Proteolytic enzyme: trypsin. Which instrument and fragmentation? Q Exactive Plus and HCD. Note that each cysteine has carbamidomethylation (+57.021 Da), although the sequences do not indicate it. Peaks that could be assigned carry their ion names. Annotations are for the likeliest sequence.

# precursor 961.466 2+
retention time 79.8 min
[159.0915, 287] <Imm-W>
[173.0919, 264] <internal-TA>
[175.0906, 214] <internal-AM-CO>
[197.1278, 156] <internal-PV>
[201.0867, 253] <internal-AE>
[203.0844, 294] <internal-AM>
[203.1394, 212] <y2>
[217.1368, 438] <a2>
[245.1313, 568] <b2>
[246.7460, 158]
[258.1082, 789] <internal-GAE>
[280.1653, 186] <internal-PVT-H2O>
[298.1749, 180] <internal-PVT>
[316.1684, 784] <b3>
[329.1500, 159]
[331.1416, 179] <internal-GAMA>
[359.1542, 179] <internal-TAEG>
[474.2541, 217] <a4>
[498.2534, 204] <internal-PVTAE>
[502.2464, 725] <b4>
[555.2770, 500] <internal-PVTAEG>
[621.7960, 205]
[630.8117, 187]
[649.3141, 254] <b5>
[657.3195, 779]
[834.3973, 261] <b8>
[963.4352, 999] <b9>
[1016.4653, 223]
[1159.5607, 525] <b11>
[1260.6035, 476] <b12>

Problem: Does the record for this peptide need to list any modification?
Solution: None.

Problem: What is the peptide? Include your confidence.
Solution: MIAWFGGAEPVTAEGAMAL (prob. 0.99)